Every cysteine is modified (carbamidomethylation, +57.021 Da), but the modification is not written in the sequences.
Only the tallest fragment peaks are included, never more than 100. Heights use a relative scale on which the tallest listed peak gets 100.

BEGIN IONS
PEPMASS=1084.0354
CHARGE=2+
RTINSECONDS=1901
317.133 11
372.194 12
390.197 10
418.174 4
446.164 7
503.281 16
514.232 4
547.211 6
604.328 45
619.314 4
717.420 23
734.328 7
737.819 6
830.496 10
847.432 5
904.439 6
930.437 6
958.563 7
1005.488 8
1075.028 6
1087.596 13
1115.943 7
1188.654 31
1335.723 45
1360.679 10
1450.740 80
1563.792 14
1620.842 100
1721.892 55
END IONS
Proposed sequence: MANETGLDFTEQIITLENK
Assignment confidence: 0.99
Calculated monoisotopic mass: 2166.0515 Da; Share of listed intensity explained: 76%; Order not shown by the fragments: M1-E4, G6-L7, E17-K19
What each peak is: 390.197 y3; 503.281 y4; 547.211 b5; 604.328 y5; 830.496 y7; 958.563 y8; 1075.028 precursor-H2O++; 1087.596 y9; 1188.654 y10; 1335.723 y11; 1450.740 y12; 1620.842 y14; 1721.892 y15

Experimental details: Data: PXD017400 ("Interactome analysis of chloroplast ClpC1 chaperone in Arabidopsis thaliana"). The sample derives from Arabidopsis thaliana. Sample details: material: rosette leaf, StrepTactin affinity eluate. The proteins were cleaved with trypsin. The spectra were recorded on Q Exactive.